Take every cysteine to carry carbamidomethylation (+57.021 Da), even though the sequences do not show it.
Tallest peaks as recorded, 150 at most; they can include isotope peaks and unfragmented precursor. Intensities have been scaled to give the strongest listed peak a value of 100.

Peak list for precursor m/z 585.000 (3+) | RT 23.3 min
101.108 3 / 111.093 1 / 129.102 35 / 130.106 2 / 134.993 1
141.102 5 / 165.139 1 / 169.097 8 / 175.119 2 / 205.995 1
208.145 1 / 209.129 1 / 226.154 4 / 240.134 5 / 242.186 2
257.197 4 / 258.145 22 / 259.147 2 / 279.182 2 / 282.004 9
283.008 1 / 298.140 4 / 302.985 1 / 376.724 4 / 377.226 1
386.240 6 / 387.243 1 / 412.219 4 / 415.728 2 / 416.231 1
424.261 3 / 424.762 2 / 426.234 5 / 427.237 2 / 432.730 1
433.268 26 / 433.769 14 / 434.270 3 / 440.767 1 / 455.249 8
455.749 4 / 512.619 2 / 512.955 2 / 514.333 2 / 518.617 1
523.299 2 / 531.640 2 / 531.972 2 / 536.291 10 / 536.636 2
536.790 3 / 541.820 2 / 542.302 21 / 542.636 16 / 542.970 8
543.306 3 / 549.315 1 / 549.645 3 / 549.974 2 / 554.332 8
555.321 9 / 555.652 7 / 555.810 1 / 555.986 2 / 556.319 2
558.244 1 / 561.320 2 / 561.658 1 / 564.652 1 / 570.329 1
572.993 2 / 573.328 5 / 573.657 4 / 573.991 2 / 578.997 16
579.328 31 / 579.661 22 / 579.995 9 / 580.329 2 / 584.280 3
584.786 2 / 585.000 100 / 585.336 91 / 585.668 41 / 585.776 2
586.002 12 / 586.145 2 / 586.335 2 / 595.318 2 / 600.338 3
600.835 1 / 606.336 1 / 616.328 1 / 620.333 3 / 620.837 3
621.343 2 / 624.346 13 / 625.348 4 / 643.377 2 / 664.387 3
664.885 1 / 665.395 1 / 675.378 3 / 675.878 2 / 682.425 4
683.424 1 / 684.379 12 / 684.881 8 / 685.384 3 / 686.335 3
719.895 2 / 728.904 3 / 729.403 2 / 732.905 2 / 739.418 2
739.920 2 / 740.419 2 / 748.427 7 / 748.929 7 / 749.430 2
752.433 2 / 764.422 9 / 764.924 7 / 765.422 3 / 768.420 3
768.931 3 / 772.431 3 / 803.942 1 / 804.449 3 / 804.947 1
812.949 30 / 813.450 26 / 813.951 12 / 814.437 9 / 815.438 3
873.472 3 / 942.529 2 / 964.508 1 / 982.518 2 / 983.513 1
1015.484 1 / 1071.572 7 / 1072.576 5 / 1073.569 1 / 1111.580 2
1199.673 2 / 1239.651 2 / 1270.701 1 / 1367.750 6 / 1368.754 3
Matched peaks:
* 258.15 = y3
* 386.24 = y4
* 514.33 = y5
* 643.38 = y6
* 772.43 = y7
* 873.47 = y8
* 1071.57 = y10
* 536.29 = y10^2
* 1199.67 = y11
* 600.34 = y11^2
* 664.39 = y12^2
* 728.90 = y13^2
* 764.42 = y14^2
* 812.95 = y15^2
* 542.30 = y15^3
* 226.15 = b2
* 426.23 = b4
* 554.33 = b5
* 682.43 = b6
* 440.77 = b8^2
* 555.81 = b10^2
* 1239.65 = b11
* 620.33 = b11^2
* 1367.75 = b12
* 684.38 = b12^2
* 748.43 = b13^2
* 240.13 = y3-H2O
* 719.90 = y13-H2O^2
* 803.94 = y15-H2O^2
* 804.45 = y15-NH3^2
* 208.15 = b2-H2O
* 209.13 = b2-NH3
* 279.18 = b3-H2O
* 675.38 = b12-H2O^2
* 739.42 = b13-H2O^2
* 739.92 = b13-NH3^2
* 101.11 = a1
* 579.00 = precursor-H2O^3
* 579.33 = precursor-NH3^3
* 585.00 = precursor^3
* 141.10 = int. PA-CO
* 169.10 = int. PA
* 257.20 = int. KK
* 298.14 = int. PAE
* 558.24 = int. PTTEE
* 686.34 = int. PTTEEK
* 259.15 = y3 iso1
* 387.24 = y4 iso1
* 427.24 = b4 iso1
* 536.79 = y10^2 iso1
* 542.64 = y15^3 iso1
* 542.97 = y15^3 iso2
* 543.31 = y15^3 iso3
* 579.66 = precursor-NH3^3 iso1
* 580.00 = precursor-NH3^3 iso2
* 580.33 = precursor-NH3^3 iso3
* 585.34 = precursor^3 iso1
* 585.67 = precursor^3 iso2
* 586.00 = precursor^3 iso3
* 600.84 = y11^2 iso1
* 620.84 = b11^2 iso1
* 621.34 = b11^2 iso2
* 664.89 = y12^2 iso1
* 675.88 = b12-H2O^2 iso1
* 683.42 = b6 iso1
* 684.88 = b12^2 iso1
* 685.38 = b12^2 iso2
* 729.40 = y13^2 iso1
* 740.42 = b13-NH3^2 iso1
* 748.93 = b13^2 iso1
* 749.43 = b13^2 iso2
* 764.92 = y14^2 iso1
* 765.42 = y14^2 iso2
* 804.95 = y15-NH3^2 iso1
* 813.45 = y15^2 iso1
* 813.95 = y15^2 iso2
* 1072.58 = y10 iso1
* 1368.75 = b12 iso1
Top candidate: KPAEKKPTTEEKKPAA (confidence 99%)
Elemental formula: C77H133N21O25
Bonds covered: 12 of 15
Protein match: Large ribosomal subunit protein uL4 (RPL4, P36578)
Species: Homo sapiens
Measured neutral mass: 1751.978 Da
Order taken from the database: P7-T8, P14-A16

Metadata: Source species: Homo sapiens. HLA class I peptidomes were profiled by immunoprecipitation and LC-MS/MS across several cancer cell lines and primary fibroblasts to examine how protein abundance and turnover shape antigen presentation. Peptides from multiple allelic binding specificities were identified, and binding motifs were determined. The sample: strain: HCC1937; material: cells; extract: HLA class I bound peptides (immunoprecipitation); method: Q Exactive. Peptide fragmentation: HCD.